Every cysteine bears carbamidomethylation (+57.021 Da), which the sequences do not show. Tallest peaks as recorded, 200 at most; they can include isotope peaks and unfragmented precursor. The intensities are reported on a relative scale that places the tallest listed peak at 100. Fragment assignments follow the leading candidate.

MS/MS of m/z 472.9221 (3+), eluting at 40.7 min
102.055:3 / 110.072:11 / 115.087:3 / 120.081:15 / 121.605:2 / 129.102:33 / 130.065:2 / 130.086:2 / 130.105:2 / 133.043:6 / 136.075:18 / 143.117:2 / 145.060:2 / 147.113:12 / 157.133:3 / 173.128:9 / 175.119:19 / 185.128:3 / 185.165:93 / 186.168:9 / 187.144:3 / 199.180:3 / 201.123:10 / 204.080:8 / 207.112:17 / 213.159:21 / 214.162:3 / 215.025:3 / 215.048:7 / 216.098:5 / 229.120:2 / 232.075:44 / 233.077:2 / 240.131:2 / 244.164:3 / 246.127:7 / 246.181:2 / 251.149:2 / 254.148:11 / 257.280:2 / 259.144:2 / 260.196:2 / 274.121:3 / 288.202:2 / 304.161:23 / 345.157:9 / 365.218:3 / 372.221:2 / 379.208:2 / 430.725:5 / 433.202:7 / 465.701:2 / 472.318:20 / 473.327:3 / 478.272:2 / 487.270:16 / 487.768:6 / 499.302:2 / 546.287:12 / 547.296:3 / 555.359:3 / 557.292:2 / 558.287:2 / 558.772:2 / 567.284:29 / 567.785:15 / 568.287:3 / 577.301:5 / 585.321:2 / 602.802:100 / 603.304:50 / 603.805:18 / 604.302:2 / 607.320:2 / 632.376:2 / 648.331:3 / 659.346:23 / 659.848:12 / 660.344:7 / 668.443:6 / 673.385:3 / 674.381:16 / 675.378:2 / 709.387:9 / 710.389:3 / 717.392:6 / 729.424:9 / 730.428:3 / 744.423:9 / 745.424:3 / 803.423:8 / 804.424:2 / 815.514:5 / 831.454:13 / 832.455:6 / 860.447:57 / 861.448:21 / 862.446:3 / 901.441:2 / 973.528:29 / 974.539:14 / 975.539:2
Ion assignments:
- 102.055: Imm-E
- 133.043: Imm-C(cam)
- 157.133: internal-IA-CO
- 175.119: y1
- 185.128: internal-IA
- 185.165: a2
- 186.168: a2 iso1
- 204.080: internal-AC-CO
- 213.159: b2
- 214.162: b2 iso1
- 232.075: internal-AC
- 233.077: internal-AC iso1
- 246.127: internal-CI-CO
- 274.121: internal-CI
- 304.161: y2
- 345.157: internal-IAC
- 430.725: y7^2
- 433.202: y3
- 487.270: y8^2
- 487.768: y8^2 iso1
- 546.287: y4
- 558.772: y9-NH3^2
- 567.284: y9^2
- 567.785: y9^2 iso1
- 568.287: y9^2 iso2
- 602.802: y10^2
- 603.304: y10^2 iso1
- 603.805: y10^2 iso2
- 604.302: y10^2 iso3
- 659.346: y11^2
- 659.848: y11^2 iso1
- 660.344: y11^2 iso2
- 674.381: y5
- 675.378: y5 iso1
- 803.423: y6
- 804.424: y6 iso1
- 860.447: y7
- 861.448: y7 iso1
- 862.446: y7 iso2
- 973.528: y8
- 974.539: y8 iso1
- 975.539: y8 iso2
Peptide: VIACIGEKLEER
Chance of being right: 99%
PTMs: only the fixed ones
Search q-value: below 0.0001
Protein: Triosephosphate isomerase (100114064, A0A7M7IUE0)
Protein positions: 122-133
Species: Nasonia vitripennis
Stretches of unproven order: none
Another precursor seems to contribute: LHQVEYAMEAVK [z=3] - y1 147.113, y2 246.181, b2 251.149, b3 379.208, b4 478.272, y5 577.301, b5 607.320

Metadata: The sample is from Nasonia vitripennis. The proteins were cleaved with trypsin. Acquisition instrument: Q Exactive HF.